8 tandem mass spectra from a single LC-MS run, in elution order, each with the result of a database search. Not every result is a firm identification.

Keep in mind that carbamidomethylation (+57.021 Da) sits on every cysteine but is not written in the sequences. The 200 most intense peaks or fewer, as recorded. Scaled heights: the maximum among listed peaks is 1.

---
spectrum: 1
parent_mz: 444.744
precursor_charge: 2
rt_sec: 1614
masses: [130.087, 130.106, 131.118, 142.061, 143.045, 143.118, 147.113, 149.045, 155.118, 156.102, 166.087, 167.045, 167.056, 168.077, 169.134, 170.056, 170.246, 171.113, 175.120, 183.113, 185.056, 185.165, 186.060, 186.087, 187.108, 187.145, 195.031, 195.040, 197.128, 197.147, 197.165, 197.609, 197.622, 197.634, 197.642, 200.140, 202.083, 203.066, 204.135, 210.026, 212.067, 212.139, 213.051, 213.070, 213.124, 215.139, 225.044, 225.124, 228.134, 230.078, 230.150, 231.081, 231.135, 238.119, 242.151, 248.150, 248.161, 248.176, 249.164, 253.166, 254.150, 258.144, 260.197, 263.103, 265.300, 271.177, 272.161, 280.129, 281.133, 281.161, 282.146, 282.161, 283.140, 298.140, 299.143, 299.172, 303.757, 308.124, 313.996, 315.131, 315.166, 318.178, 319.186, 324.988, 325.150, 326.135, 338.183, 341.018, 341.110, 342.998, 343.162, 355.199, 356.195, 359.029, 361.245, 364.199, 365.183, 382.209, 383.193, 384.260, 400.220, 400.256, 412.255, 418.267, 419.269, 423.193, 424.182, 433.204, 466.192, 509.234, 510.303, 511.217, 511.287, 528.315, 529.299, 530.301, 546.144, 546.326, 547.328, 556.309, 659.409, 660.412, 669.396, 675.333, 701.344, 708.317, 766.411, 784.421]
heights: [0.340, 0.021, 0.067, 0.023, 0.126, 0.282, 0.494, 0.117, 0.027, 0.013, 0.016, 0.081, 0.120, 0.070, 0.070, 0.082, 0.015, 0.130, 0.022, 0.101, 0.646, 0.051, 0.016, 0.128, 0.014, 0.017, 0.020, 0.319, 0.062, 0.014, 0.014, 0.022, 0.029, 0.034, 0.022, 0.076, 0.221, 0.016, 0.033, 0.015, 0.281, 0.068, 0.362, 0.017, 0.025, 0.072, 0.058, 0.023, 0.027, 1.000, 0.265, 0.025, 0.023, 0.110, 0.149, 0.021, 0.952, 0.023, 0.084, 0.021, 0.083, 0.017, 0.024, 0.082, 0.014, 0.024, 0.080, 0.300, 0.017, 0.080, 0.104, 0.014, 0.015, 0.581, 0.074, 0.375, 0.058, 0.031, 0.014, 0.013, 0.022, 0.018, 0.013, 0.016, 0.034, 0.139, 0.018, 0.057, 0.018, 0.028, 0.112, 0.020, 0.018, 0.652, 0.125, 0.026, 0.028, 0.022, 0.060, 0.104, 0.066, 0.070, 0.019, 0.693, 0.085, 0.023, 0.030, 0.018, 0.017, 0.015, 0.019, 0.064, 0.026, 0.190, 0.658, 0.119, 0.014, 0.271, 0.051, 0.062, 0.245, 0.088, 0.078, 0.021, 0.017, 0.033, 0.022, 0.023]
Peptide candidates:
#1 DNIQGITK	90%
Calculated mass: 887.4712 Da
Order not shown by the fragments: D1-N2
Annotated peaks:
- y1, 147.113
- y2, 248.161
- y3, 361.245
- y4, 418.267
- y5, 546.326
- y6, 659.409
- b2, 230.078
- b3, 343.162
- y1-17, 130.087
- y2-18, 230.150
- y2-17, 231.135
- y4-18, 400.256
- y5-18, 528.315
- y5-17, 529.299
- b2-18, 212.067
- b2-17, 213.051
- b3-18, 325.150
- b3-17, 326.135
- b5-17, 511.217
- a2, 202.083
- a3, 315.166
- int(GI-28), 143.118
- int(GI), 171.113
- int(QG), 186.087
- int(IT-28), 187.145
- int(IT-18), 197.128
- int(NI-28), 200.140
- int(IT), 215.139
- int(NI), 228.134
- int(IQ), 242.151
- int(GIT-18), 254.150
- int(GIT), 272.161
- int(IQG), 299.172
- int(NIQ), 356.195
- int(QGIT), 400.220
- int(IQGI), 412.255
- b2-18 isotope, 213.070
- b2 isotope, 231.081
- y2 isotope, 249.164
- y4 isotope, 419.269
- y5-17 isotope, 530.301
- y5 isotope, 547.328
- y6 isotope, 660.412

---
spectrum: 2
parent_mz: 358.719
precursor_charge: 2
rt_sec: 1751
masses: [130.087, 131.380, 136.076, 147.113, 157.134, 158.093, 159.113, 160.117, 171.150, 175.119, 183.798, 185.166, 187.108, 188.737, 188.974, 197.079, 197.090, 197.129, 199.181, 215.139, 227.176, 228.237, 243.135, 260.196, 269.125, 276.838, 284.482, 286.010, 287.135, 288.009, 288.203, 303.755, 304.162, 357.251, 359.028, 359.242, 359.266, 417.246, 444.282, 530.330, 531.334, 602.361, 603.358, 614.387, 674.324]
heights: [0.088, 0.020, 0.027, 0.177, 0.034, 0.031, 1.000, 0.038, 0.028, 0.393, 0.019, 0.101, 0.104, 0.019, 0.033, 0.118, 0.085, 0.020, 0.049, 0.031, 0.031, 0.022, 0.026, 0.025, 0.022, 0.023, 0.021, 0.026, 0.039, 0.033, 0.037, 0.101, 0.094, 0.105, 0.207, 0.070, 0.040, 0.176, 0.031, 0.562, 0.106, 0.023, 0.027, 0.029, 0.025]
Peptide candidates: none found

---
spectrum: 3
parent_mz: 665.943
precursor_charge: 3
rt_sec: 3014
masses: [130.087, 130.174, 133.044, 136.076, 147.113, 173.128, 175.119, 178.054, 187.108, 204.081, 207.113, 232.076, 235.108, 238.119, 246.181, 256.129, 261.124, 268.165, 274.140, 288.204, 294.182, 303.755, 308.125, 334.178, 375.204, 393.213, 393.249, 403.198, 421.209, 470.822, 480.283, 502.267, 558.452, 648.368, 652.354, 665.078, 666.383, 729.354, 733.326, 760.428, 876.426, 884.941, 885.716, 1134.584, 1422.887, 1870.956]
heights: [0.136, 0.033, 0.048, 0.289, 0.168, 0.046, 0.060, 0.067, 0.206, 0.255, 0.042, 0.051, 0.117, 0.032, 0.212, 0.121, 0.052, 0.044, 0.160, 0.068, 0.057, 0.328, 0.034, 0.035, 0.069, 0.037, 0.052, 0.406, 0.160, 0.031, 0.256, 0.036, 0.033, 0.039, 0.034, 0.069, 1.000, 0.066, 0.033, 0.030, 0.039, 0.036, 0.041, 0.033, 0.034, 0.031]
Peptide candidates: not identified

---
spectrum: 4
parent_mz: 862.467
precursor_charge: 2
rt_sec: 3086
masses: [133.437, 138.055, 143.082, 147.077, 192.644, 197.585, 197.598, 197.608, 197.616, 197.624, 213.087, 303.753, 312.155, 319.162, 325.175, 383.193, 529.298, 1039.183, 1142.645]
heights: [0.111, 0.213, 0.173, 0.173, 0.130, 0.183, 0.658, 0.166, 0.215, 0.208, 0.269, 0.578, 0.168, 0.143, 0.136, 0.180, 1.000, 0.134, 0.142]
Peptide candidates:
#1 AAQPDVLTTGAGIPIGDK	60%
Annotated peaks:
- y3, 319.162
- y5, 529.298
- y12, 1142.645
- b2, 143.082
- int(PDV), 312.155
- int(PIGD), 383.193

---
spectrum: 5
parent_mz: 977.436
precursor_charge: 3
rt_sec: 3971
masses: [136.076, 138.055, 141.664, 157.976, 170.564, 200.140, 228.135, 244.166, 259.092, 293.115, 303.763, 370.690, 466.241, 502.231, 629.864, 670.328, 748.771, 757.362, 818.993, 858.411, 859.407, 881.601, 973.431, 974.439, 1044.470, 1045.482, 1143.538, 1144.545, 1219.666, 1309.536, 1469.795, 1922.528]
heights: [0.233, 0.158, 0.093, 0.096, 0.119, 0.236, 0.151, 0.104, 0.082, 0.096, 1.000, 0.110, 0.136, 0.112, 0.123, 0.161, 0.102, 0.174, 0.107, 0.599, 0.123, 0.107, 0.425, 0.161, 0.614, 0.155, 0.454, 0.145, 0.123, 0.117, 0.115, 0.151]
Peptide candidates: no reliable match

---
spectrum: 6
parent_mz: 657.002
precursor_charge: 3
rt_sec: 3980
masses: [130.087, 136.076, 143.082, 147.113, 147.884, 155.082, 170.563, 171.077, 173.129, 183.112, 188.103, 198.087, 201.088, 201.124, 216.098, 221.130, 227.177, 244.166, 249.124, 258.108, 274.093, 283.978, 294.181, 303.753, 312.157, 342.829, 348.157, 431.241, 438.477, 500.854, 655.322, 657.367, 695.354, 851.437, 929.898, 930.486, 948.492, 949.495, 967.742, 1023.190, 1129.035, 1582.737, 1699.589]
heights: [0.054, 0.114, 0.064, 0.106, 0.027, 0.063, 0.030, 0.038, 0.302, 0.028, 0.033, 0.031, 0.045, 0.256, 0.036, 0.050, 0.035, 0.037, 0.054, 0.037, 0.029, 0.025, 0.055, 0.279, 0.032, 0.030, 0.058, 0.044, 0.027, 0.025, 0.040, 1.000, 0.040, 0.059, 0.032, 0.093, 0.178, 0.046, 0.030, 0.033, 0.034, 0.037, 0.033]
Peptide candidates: no confident match

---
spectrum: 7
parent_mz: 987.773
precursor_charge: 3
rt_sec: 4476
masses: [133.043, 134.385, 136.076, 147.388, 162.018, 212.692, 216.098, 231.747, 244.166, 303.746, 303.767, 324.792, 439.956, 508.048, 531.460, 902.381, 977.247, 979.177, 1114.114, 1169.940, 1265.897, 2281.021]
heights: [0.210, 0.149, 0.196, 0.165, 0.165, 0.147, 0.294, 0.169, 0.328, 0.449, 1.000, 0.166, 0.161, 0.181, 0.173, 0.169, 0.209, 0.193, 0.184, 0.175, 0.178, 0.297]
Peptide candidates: no reliable match

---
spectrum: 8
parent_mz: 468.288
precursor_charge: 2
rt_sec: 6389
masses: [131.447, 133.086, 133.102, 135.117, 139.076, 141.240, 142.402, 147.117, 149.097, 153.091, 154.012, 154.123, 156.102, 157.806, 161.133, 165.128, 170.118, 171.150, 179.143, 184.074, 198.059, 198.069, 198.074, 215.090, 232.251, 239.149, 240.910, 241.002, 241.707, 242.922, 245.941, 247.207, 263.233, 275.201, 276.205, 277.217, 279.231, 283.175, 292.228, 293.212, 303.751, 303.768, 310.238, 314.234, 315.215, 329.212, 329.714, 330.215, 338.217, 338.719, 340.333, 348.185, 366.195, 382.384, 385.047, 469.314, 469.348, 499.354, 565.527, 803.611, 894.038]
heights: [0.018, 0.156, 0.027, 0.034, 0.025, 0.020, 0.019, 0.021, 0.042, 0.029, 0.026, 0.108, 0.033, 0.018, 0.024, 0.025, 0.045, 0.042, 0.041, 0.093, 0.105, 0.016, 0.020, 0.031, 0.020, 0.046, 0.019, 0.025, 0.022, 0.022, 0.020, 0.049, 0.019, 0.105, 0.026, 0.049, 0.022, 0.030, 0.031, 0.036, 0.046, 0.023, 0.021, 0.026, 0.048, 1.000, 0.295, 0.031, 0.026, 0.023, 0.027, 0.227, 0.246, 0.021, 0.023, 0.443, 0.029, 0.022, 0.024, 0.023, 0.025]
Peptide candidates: unidentified

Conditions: Sample organism: Equus caballus. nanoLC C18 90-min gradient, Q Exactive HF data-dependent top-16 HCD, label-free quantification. The sample: material: dental pulp of cheek tooth; extract: guanidine hydrochloride extract. Cleavage enzyme: trypsin. Note that the instrument was Q Exactive HF.